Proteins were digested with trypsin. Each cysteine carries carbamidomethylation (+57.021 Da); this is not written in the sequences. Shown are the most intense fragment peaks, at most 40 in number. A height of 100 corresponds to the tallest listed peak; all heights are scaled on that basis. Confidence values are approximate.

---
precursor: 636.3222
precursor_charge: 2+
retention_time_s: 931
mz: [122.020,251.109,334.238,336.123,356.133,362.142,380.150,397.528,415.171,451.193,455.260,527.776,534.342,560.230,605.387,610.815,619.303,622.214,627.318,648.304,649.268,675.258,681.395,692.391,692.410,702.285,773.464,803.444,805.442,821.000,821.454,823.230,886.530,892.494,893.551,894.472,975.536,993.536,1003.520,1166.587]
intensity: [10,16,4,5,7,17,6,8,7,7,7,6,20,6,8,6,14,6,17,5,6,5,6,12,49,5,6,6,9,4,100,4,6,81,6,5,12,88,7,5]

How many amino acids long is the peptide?
Residues: 11.

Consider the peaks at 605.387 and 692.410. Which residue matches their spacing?
The residue mass of serine (S) is 87.032, which matches the gap of 87.023.

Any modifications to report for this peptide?
No modifications to list.

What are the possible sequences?
DYTAESALFVR - very high

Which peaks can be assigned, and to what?
380.15 b3, 534.34 y4, 605.39 y5, 627.32 prec-H2O++, 692.41 y6, 803.44 y7-H2O, 821.45 y7, 892.49 y8, 975.54 y9-H2O, 993.54 y9

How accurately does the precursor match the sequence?
A theoretical m/z of 636.3170 puts the error at +8.2 ppm.

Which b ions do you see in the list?
b3.

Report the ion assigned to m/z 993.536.
m/z: 993.536 | Ion: y9 | Description: the last 9 residues (TAESALFVR), charge 1+